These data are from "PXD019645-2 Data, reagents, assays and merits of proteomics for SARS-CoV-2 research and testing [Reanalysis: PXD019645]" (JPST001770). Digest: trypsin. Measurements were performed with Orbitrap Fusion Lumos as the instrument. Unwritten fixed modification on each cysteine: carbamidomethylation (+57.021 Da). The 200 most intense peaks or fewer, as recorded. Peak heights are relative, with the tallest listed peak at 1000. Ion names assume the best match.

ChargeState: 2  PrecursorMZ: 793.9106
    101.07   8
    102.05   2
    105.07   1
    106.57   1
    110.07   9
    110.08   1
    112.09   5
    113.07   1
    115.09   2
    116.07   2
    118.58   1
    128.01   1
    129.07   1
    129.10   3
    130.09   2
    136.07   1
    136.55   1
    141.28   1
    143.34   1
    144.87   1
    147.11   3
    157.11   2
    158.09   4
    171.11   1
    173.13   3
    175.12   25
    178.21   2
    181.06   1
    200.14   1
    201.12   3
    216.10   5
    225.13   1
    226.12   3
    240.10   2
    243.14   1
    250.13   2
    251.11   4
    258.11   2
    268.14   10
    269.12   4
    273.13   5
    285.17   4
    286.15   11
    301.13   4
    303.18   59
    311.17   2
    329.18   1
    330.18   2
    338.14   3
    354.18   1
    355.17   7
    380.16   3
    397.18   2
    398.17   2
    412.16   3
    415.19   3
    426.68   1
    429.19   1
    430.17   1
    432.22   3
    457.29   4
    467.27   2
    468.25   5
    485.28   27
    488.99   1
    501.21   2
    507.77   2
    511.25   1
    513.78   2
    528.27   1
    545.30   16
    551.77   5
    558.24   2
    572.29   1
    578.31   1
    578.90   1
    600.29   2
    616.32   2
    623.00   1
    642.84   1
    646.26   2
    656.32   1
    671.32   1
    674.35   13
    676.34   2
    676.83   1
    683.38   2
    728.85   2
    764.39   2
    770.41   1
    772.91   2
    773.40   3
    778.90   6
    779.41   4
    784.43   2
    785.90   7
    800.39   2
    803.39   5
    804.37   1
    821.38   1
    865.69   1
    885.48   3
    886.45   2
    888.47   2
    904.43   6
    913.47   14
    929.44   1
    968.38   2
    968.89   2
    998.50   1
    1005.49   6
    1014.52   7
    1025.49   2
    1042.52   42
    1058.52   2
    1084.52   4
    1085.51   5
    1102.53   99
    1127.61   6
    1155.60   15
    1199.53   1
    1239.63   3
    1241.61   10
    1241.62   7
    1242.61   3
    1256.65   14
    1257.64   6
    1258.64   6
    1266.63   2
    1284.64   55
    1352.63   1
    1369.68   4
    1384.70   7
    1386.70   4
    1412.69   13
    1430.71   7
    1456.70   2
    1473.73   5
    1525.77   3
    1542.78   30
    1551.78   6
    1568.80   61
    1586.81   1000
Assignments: 101.07 = imm. Q | 102.05 = imm. E | 112.09 = imm. R-NH3 | 157.11 = y1-H2O+ | 158.09 = y1-NH3+ | 173.13 = a2+ | 175.12 = y1+ | 201.12 = b2+ | 285.17 = y2-H2O+ | 286.15 = y2-NH3+ | 303.18 = y2+ | 311.17 = b3-H2O+ | 329.18 = b3+ | 415.19 = y3-NH3+ | 432.22 = y3+ | 467.27 = b4-H2O+ | 468.25 = b4-NH3+ | 485.28 = b4+ | 528.27 = y4-NH3+ | 545.30 = y4+ | 551.77 = y9++ | 558.24 = int. PTTEE | 578.31 = b10++ | 671.32 = int. PTTEEL | 674.35 = y5+ | 683.38 = b6+ | 728.85 = y12-NH3++ | 784.43 = b7+ | 803.39 = y6+ | 885.48 = a8+ | 904.43 = y7+ | 913.47 = b8+ | 1005.49 = y8+ | 1014.52 = a9+ | 1025.49 = b9-NH3+ | 1042.52 = b9+ | 1084.52 = y9-H2O+ | 1085.51 = y9-NH3+ | 1102.53 = y9+ | 1127.61 = a10+ | 1155.60 = b10+ | 1241.61 = y10-NH3+ | 1242.61 = y10-NH3+ M+1 | 1256.65 = a11+ | 1266.63 = b11-H2O+ | 1284.64 = b11+ | 1369.68 = y11-NH3+ | 1384.70 = a12+ | 1386.70 = y11+ | 1412.69 = b12+ | 1456.70 = y12-NH3+ | 1473.73 = y12+ | 1586.81 = precursor+
Ranked matches:
  LSQRPTTEELEQR (confidence 99%)
Modifications: none; Elemental formula: C65H111N21O25; Calculated mass: 1585.8060 Da; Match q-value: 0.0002